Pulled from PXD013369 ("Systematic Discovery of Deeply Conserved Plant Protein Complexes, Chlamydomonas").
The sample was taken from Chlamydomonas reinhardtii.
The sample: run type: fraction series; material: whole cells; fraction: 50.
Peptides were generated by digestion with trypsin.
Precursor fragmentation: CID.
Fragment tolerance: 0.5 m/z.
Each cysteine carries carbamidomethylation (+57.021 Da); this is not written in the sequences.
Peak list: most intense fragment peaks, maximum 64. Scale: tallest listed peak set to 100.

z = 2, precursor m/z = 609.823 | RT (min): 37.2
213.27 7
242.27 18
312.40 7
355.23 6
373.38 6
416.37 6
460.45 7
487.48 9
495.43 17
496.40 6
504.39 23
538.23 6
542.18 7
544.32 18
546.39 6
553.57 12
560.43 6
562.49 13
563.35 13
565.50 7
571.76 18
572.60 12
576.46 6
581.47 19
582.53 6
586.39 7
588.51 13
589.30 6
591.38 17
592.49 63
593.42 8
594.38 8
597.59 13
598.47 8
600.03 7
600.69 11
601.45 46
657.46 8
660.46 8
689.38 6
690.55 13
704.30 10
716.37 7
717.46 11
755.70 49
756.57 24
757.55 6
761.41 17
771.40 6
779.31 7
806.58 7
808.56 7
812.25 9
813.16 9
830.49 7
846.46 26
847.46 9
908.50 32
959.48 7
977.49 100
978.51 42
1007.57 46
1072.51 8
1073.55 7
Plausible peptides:
1. LQMEEQSLIK | 99%
PTMs: none
Chemical formula: C52H91N13O18S
Theoretical neutral mass: 1217.6326 Da
Bond coverage: 6 of 9
Organism: Chlamydomonas reinhardtii
Stretches of unproven order: M3-E4, S7-I9
Annotated peaks:
  242.27 b2 or y2-H2O
  460.45 y4
  553.57 y9(2+)
  588.51 y5
  600.69 precursor-H2O(2+)
  717.46 y6
  846.46 b7 or y7
  977.49 y8
  978.51 y8+i
  1072.51 b9
  1073.55 b9+i